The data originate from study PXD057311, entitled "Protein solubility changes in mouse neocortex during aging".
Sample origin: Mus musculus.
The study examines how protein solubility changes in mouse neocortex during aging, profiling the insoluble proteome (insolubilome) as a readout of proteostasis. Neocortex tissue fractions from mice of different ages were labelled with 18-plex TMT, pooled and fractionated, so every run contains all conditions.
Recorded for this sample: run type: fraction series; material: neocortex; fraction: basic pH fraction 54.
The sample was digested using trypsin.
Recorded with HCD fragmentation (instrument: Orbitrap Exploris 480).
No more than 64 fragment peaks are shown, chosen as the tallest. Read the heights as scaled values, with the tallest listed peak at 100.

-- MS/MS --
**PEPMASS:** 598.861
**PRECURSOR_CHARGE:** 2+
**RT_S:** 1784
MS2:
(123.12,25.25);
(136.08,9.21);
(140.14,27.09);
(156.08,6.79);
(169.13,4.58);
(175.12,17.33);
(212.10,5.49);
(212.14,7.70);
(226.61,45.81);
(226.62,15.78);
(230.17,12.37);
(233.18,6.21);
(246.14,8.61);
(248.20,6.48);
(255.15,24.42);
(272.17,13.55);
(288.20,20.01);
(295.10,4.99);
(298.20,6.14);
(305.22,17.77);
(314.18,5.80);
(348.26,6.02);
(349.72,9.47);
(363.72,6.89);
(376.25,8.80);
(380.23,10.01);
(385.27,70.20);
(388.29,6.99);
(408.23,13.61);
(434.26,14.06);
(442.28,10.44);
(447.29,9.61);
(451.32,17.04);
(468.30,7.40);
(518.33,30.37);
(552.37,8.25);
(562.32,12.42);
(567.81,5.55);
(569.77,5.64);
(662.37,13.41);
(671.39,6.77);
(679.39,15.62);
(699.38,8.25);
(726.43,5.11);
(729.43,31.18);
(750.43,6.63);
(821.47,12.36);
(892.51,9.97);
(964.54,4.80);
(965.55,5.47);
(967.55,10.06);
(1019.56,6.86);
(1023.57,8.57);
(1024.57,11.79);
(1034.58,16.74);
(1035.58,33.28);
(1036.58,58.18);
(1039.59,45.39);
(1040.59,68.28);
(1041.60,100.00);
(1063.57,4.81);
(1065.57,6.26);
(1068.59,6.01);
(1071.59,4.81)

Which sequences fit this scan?
(+304.21)-AAAPGGPVPR (prob. 0.99)

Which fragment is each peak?
175.12 [y1], 272.17 [y2], 468.30 [y4], 679.39 [y7], 750.43 [y8], 821.47 [y9], 376.25 [b1], 447.29 [b2], 518.33 [b3], 729.43 [b6], 255.15 [y2-NH3], 662.37 [y7-NH3], 348.26 [a1], 305.22 [whole tag]